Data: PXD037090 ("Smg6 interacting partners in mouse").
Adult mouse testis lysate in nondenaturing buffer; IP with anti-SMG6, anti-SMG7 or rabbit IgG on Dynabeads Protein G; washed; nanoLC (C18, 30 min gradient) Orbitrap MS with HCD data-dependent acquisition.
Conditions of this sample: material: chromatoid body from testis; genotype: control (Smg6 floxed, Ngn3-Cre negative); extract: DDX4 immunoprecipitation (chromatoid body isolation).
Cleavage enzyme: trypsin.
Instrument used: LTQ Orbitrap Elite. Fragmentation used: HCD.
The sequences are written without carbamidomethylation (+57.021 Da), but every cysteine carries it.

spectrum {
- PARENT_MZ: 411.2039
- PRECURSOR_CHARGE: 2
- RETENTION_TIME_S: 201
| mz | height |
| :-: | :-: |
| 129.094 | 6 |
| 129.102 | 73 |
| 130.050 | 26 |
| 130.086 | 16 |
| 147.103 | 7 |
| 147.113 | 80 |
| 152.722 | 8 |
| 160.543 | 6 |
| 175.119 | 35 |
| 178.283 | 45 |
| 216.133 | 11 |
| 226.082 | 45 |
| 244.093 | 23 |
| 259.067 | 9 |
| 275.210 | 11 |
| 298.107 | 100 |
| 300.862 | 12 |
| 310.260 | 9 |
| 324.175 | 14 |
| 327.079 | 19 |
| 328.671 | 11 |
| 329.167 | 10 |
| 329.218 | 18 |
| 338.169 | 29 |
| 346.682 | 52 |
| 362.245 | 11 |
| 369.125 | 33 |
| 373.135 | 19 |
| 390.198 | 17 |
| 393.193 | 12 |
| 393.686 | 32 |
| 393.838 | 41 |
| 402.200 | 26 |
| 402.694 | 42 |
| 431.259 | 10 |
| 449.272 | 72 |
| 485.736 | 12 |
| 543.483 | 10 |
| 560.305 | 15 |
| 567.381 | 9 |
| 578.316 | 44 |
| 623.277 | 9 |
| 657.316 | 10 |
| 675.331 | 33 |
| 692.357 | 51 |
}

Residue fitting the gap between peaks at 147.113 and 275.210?
Difference 128.097, in line with lysine (K) (residue mass 128.095).

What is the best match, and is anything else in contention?
[Acetyl]-SNESSKK
Conf.: secure

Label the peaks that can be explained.
129.10 → y1-H2O
130.05 → b1
130.09 → y1-NH3
147.11 → y1
216.13 → y4-H2O^2+
226.08 → b2-H2O
244.09 → b2
275.21 → y2
338.17 → y6-NH3^2+
346.68 → y6^2+
373.14 → b3
402.20 → prec-H2O^2+
402.69 → prec-NH3^2+
431.26 → y4-H2O
449.27 → y4
560.31 → y5-H2O
578.32 → y5
675.33 → y6-NH3
692.36 → y6

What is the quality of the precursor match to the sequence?
Against the calculated m/z of 411.2036, the error is +0.7 ppm.

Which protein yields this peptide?
ADP/ATP translocase 4 (Slc25a31, Q3V132), residues 2 to 8.

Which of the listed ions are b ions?
b1, b2 and b3.

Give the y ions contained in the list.
y1, y2, y4, y5 and y6.